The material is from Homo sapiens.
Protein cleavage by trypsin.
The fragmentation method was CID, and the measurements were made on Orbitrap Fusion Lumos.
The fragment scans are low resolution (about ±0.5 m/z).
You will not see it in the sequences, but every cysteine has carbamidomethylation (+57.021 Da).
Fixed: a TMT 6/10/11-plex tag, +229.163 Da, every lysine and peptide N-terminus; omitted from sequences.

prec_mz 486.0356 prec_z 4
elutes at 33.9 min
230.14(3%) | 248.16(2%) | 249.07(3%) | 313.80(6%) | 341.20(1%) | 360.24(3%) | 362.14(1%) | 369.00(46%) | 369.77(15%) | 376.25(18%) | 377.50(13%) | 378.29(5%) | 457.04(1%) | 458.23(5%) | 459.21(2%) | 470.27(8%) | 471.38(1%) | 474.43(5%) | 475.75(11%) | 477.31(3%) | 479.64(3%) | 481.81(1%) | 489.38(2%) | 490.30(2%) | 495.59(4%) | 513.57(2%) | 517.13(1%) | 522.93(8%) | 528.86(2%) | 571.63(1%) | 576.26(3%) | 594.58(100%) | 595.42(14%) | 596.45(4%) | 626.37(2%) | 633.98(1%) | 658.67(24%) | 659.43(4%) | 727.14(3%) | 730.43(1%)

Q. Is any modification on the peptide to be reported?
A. No reportable modification.

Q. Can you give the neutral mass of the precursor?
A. 1940.113 Da; that is (m/z − 1.00728) times 4.

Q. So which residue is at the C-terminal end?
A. K (lysine).

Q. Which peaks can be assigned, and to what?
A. {"376.25": "y1", "313.80": "y3²⁺", "458.23": "b2", "594.58": "b6²⁺", "658.67": "b7²⁺", "727.14": "b8²⁺", "522.93": "b9³⁺", "459.21": "b2 13C"}

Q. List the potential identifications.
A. LDCKPDQHLK
Posterior probability: 95%

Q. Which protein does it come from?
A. Zinc finger FYVE domain-containing protein 1 (ZFYVE1, Q9HBF4), residues 172 to 181.

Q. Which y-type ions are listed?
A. y1 and y3.

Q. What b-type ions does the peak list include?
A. b2, b6, b7, b8 and b9.

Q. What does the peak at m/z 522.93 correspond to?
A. mz=522.93; ion=b9³⁺; description=the first 9 residues (LDCKPDQHL), charge 3+